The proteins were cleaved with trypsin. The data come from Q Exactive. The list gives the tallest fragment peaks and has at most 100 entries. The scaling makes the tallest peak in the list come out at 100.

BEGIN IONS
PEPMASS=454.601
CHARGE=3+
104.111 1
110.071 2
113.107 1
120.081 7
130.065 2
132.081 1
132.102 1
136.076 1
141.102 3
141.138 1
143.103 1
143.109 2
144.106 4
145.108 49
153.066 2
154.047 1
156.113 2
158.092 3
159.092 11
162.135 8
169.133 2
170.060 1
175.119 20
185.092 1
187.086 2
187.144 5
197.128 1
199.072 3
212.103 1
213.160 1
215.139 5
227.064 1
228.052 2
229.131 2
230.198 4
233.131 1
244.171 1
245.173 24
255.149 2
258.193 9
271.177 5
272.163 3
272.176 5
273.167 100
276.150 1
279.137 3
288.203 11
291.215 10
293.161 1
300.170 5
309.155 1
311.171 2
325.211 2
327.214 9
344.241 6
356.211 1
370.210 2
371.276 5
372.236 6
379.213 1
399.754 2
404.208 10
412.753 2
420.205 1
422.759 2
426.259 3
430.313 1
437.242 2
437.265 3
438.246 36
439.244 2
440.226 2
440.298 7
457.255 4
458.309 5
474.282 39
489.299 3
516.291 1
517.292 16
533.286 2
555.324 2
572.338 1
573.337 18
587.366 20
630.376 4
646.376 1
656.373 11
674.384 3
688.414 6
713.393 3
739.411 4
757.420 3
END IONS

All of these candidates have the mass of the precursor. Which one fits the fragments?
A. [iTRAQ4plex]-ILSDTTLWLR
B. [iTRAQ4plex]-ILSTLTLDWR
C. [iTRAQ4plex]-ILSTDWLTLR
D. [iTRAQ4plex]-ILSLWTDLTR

Chosen: A ([iTRAQ4plex]-ILSDTTLWLR).

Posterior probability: 99%
Peak annotations: 145.108 -> cleaved tag, 158.092 -> y1-NH3, 159.092 -> imm W, 175.119 -> y1, 229.131 -> y3-NH3++, 230.198 -> a1, 258.193 -> b1, 271.177 -> y2-NH3, 288.203 -> y2, 371.276 -> b2, 430.313 -> a3, 440.298 -> b3-H2O, 457.255 -> y3-NH3, 458.309 -> b3, 474.282 -> y3, 555.324 -> b4-H2O, 573.337 -> b4, 587.366 -> y4, 656.373 -> b5-H2O, 674.384 -> b5, 688.414 -> y5, 757.420 -> b6-H2O